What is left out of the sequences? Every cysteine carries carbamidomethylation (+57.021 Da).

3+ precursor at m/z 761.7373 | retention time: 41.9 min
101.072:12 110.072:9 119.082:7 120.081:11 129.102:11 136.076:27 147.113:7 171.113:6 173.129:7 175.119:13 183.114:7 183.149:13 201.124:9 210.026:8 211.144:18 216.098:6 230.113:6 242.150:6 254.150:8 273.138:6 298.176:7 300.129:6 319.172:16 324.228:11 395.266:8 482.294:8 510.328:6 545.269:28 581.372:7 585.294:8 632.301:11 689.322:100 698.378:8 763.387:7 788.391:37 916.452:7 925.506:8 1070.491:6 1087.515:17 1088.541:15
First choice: VSPLLASQSLSIGNQVGSPESGR
Match confidence: probable, 90%
Mods: none
Theoretical neutral mass: 2282.1866 Da
Precursor mass error: +1.5 ppm
Bonds covered: 10 of 22
Precursor neutral mass: 2282.190 Da
Residues the ladder does not order: V1-L5, S7-I12, G13-N14, P19-E20, S21-G22
Annotation:
689.32: y7
788.39: y8
545.27: y5
211.14: int PL
1087.52: y11
319.17: y3
175.12: y1
183.15: int PL-CO
101.07: Imm-Q
632.30: y6
324.23: int PLL
201.12: int SL
395.27: int PLLA
916.45: y9
183.11: int SL-H2O
173.13: int SL-CO
298.18: int SPL
581.37: b6
510.33: b5
300.13: int GNQ
1070.49: y11-NH3
171.11: int IG
216.10: y4-NH3^2+
273.14: y5^2+

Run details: Species of origin: Homo sapiens. The sample: material: ejaculated spermatozoa. Fragmentation = HCD.